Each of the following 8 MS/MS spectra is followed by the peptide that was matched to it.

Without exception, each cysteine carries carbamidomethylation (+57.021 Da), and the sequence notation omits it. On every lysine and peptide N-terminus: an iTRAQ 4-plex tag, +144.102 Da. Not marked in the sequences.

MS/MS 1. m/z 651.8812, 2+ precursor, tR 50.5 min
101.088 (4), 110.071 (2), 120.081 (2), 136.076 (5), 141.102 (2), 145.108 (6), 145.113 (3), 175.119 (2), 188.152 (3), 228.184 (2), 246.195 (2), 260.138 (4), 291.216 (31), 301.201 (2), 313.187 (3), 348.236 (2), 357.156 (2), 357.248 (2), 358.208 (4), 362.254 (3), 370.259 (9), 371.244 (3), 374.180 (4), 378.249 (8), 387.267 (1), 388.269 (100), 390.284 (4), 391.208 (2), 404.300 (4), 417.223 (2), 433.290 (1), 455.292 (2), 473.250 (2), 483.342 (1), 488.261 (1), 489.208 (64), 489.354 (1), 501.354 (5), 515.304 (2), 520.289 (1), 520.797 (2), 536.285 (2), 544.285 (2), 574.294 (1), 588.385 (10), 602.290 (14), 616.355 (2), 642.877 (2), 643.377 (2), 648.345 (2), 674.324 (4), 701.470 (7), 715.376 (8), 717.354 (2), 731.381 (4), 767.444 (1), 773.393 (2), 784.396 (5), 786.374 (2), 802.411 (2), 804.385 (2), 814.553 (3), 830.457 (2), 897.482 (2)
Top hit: DNDLISLPK (almost certain)
Monoisotopic mass: 1301.7435 Da; Intensity explained: 72%
Peak identities: 260.138 [b1] | 291.216 [y1] | 357.156 [b2-NH3] | 370.259 [y2-H2O] | 371.244 [y2-NH3] | 374.180 [b2] | 388.269 [y2] | 483.342 [y3-H2O] | 489.208 [b3] | 501.354 [y3] | 574.294 [a4] | 588.385 [y4] | 602.290 [b4] | 642.877 [precursor-H2O^2] | 643.377 [precursor-H2O^2 isotope] | 701.470 [y5] | 715.376 [b5] | 784.396 [b6-H2O] | 802.411 [b6] | 814.553 [y6] | 897.482 [b7-H2O]

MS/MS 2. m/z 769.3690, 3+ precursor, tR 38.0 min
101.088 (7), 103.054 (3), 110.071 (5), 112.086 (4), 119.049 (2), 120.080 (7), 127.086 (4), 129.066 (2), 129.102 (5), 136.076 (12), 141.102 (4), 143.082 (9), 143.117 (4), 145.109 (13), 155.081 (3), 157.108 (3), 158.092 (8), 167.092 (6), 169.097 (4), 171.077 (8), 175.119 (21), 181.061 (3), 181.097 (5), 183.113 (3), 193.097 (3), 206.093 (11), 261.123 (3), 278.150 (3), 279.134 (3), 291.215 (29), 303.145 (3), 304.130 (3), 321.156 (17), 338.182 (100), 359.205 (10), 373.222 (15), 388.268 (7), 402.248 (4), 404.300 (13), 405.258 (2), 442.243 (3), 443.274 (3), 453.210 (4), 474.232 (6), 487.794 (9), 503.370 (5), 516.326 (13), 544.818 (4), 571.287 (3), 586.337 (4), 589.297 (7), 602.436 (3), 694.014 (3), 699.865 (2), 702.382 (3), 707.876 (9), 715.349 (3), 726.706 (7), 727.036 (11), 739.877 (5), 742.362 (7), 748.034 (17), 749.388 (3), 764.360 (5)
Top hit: LDSELKNM(ox)QDM(ox)VEDYR (almost certain)
Monoisotopic mass: 2305.0810 Da; Intensity explained: 50%
Peak identities: 112.086 [imm R-NH3] | 136.076 [imm Y] | 145.109 [cleaved tag] | 157.108 [y1-H2O] | 158.092 [y1-NH3] | 175.119 [y1] | 321.156 [y2-NH3] | 338.182 [y2] | 373.222 [b2] | 442.243 [b3-H2O] | 453.210 [y3] | 487.794 [b6^2] | 544.818 [b7^2] | 571.287 [b4-H2O] | 589.297 [b4] | 702.382 [b5] | 739.877 [b10^2] | 748.034 [precursor-CH4SO^3] | 764.360 [y6-CH4SO]

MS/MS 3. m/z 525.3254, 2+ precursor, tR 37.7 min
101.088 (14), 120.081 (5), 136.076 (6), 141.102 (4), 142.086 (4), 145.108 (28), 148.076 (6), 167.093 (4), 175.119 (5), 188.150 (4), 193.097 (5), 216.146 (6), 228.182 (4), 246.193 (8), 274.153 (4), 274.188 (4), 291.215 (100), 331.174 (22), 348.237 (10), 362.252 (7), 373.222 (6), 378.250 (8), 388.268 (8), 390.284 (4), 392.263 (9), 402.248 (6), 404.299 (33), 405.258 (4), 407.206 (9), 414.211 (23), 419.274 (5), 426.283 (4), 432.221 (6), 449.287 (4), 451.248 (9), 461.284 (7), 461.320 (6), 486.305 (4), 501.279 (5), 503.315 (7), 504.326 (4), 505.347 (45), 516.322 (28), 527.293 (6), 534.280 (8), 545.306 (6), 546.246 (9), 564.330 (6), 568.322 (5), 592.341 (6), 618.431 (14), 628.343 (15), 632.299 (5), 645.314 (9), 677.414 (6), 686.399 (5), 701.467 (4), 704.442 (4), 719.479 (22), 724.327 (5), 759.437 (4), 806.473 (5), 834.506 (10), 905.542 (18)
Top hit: ADTLTLK (almost certain)
Monoisotopic mass: 1048.6372 Da; Intensity explained: 57%
Peak identities: 145.108 [cleaved tag] | 188.150 [a1] | 216.146 [b1] | 274.188 [y1-NH3] | 291.215 [y1] | 331.174 [b2] | 404.299 [y2] | 414.211 [b3-H2O] | 432.221 [b3] | 505.347 [y3] | 516.322 [precursor-H2O^2] | 527.293 [b4-H2O] | 545.306 [b4] | 618.431 [y4] | 628.343 [b5-H2O] | 701.467 [y5-H2O] | 719.479 [y5] | 759.437 [b6] | 834.506 [y6]

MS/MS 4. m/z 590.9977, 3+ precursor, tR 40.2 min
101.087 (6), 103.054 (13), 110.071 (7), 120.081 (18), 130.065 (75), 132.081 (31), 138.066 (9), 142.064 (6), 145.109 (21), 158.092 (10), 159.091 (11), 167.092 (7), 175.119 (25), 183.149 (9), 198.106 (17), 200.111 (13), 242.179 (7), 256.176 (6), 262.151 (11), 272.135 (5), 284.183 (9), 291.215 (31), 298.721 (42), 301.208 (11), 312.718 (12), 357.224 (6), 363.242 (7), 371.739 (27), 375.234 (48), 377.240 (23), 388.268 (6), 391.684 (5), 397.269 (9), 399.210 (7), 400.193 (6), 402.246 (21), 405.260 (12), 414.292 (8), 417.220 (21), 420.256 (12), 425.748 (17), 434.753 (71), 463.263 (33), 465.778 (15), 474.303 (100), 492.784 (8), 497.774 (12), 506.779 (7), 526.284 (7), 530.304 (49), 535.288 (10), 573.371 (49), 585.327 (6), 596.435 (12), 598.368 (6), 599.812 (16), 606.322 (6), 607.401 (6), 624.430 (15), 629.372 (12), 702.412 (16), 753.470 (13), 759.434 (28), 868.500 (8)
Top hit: RIPIEDGSGEVVLSR (almost certain)
Monoisotopic mass: 1769.9757 Da; Intensity explained: 53%
Peak identities: 145.109 [cleaved tag] | 158.092 [y1-NH3] | 175.119 [y1] | 256.176 [b3^2] | 262.151 [y2] | 301.208 [b1] | 312.718 [b4^2] | 357.224 [y3-H2O] | 375.234 [y3] | 377.240 [b5^2] | 397.269 [b2-NH3] | 414.292 [b2] | 425.748 [b6-H2O^2] | 434.753 [b6^2] | 463.263 [b7^2] | 474.303 [y4] | 497.774 [b8-H2O^2] | 506.779 [b8^2] | 526.284 [b9-H2O^2] | 535.288 [b9^2] | 573.371 [y5] | 585.327 [precursor-NH3^3] | 596.435 [a4] | 599.812 [b10^2] | 607.401 [b4-NH3] | 624.430 [b4] | 702.412 [y6] | 753.470 [b5] | 759.434 [y7] | 868.500 [b6]

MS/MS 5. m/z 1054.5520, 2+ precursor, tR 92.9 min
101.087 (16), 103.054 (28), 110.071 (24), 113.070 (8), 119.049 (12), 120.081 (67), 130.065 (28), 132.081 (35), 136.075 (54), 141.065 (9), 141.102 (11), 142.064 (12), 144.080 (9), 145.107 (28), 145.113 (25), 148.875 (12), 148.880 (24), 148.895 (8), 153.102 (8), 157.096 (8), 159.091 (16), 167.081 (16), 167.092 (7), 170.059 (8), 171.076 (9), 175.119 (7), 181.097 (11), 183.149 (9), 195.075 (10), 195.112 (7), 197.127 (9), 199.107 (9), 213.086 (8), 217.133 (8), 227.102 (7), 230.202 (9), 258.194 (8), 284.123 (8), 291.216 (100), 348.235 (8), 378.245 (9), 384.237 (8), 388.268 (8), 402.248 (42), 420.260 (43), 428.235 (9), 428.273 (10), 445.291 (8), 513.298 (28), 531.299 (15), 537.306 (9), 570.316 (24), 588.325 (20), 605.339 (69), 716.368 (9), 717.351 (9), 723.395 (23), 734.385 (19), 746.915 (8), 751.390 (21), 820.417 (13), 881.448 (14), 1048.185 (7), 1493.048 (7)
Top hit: LWSGYSLLYFEGQEK (almost certain)
Monoisotopic mass: 2107.0870 Da; Intensity explained: 54%
Peak identities: 120.081 [imm F] | 136.075 [imm Y] | 159.091 [imm W] | 230.202 [a1] | 258.194 [b1] | 291.216 [y1] | 402.248 [y2-H2O] | 420.260 [y2] | 513.298 [b3-H2O] | 531.299 [b3] | 537.306 [int. LLYF] | 570.316 [b4-H2O] | 588.325 [b4] | 605.339 [y4] | 716.368 [y5-H2O] | 717.351 [y5-NH3] | 723.395 [a5] | 734.385 [y5] | 751.390 [b5] | 820.417 [b6-H2O] | 881.448 [y6]

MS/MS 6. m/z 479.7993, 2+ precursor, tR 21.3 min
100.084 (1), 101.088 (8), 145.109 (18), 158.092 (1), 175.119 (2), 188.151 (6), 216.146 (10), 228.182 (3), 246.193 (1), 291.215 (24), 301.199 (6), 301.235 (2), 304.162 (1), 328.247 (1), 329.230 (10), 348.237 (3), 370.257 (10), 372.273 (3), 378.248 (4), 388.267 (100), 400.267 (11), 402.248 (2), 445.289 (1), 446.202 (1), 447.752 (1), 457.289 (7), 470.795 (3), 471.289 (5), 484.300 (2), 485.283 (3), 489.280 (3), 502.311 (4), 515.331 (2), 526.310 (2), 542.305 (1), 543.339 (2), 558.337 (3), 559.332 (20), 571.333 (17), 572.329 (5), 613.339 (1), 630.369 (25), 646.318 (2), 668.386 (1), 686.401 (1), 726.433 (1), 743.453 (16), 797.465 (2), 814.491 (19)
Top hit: ALAGNPK (almost certain)
Monoisotopic mass: 957.5851 Da; Intensity explained: 80%
Peak identities: 145.109 [cleaved tag] | 188.151 [a1] | 216.146 [b1] | 291.215 [y1] | 301.235 [a2] | 329.230 [b2] | 370.257 [y2-H2O] | 372.273 [a3] | 388.267 [y2] | 400.267 [b3] | 457.289 [b4] | 470.795 [precursor-H2O^2] | 471.289 [precursor-NH3^2] | 484.300 [y3-H2O] | 485.283 [y3-NH3] | 502.311 [y3] | 542.305 [y4-NH3] | 543.339 [a5] | 559.332 [y4] | 571.333 [b5] | 613.339 [y5-NH3] | 630.369 [y5] | 668.386 [b6] | 726.433 [y6-NH3] | 743.453 [y6]

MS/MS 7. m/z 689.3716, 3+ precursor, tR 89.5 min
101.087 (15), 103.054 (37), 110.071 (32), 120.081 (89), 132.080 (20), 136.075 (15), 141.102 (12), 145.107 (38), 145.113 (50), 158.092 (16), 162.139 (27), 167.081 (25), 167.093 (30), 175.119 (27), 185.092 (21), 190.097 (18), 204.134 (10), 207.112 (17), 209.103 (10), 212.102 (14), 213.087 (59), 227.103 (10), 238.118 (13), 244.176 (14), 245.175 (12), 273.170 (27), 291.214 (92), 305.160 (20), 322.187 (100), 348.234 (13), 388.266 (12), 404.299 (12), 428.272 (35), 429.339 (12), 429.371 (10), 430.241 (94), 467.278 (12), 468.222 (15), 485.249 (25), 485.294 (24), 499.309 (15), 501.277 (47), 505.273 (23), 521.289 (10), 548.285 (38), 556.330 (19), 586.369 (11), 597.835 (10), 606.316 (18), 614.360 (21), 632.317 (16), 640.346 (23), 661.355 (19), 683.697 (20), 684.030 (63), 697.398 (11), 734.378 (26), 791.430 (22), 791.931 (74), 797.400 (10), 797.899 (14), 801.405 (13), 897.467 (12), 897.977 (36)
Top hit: QPDFISFGLVGGRPEFR (highly likely)
Monoisotopic mass: 2065.0867 Da; Intensity explained: 28%
Peak identities: 120.081 [imm F] | 158.092 [y1-NH3] | 175.119 [y1] | 245.175 [a1] | 273.170 [b1] | 305.160 [y2-NH3] | 322.187 [y2] | 468.222 [b3-NH3] | 485.249 [b3] | 548.285 [y4] | 632.317 [b4] | 661.355 [y12^2] | 683.697 [precursor-NH3^3] | 791.430 [y14^2] | 801.405 [y7-NH3] | 897.467 [y16^2]

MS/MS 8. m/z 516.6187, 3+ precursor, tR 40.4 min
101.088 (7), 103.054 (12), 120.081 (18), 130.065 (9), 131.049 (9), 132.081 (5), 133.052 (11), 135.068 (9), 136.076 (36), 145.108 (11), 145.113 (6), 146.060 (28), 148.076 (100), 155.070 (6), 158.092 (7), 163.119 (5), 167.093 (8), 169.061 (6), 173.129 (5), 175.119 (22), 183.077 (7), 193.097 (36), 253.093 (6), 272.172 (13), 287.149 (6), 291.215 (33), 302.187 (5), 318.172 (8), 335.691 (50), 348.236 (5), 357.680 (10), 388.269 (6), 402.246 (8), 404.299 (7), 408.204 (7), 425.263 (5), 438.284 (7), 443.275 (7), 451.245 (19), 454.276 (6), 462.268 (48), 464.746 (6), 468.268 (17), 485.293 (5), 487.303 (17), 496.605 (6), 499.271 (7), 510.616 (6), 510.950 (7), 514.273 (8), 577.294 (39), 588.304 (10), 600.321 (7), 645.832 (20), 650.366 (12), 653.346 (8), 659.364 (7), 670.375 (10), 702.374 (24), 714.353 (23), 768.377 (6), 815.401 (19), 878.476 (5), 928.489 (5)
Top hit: LTQYIDGQGRPR (almost certain)
Monoisotopic mass: 1546.8338 Da; Intensity explained: 28%
Peak identities: 136.076 [imm Y] | 145.108 [cleaved tag] | 158.092 [y1-NH3] | 175.119 [y1] | 272.172 [y2] | 335.691 [y6^2] | 468.268 [y4-NH3] | 485.293 [y4] | 487.303 [b3] | 510.616 [precursor-H2O^3] | 510.950 [precursor-H2O^3 isotope] | 645.832 [y11^2] | 650.366 [b4] | 653.346 [y6-NH3] | 670.375 [y6] | 768.377 [y7-NH3] | 878.476 [b6]

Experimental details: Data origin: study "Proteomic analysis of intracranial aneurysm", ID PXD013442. Species: Homo sapiens. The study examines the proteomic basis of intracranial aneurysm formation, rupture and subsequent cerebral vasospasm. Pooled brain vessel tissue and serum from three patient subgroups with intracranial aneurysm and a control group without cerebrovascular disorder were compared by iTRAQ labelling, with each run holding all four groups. Sample conditions: material: brain vessel tissue; groups in itraq mix: control and three intracranial aneurysm subgroups (pooled). Enzyme used for proteolysis: trypsin. Spectra were acquired by HCD fragmentation; the instrument was LTQ Orbitrap.